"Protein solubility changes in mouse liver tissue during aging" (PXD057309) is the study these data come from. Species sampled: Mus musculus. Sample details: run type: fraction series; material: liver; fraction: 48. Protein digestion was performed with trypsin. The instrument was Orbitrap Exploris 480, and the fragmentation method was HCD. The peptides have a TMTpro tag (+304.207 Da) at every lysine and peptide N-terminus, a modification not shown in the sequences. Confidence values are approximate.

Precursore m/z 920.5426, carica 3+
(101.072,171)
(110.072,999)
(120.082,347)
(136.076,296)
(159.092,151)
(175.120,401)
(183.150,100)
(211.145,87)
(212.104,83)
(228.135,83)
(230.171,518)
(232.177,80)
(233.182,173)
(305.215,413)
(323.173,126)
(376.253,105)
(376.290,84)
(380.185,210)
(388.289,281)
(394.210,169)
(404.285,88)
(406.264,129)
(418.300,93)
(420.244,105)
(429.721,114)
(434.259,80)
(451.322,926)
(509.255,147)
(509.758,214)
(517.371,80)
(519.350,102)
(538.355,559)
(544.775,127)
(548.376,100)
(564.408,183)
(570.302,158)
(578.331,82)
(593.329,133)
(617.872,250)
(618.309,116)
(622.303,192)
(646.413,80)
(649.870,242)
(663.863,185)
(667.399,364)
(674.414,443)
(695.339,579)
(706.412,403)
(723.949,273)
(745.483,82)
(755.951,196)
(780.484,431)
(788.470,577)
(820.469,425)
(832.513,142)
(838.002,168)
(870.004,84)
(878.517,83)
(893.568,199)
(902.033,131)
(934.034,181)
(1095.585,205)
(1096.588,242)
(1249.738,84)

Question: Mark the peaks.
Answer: imm Q at 101.07, whole tag at 305.22, y1 at 451.32, y2 at 538.36, b5^2+ at 593.33, b3-CH4SO at 618.31, b6^2+ at 649.87, y3 at 667.40, b7^2+ at 706.41, b8^2+ at 755.95, y4 at 780.48, b9^2+ at 820.47, b10^2+ at 870.00, y5 at 893.57, b11^2+ at 934.03, y8 at 1249.74

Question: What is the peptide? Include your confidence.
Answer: M[+15.9949]DDKALLVEVQLLESK
Estimated confidence: confident, 99%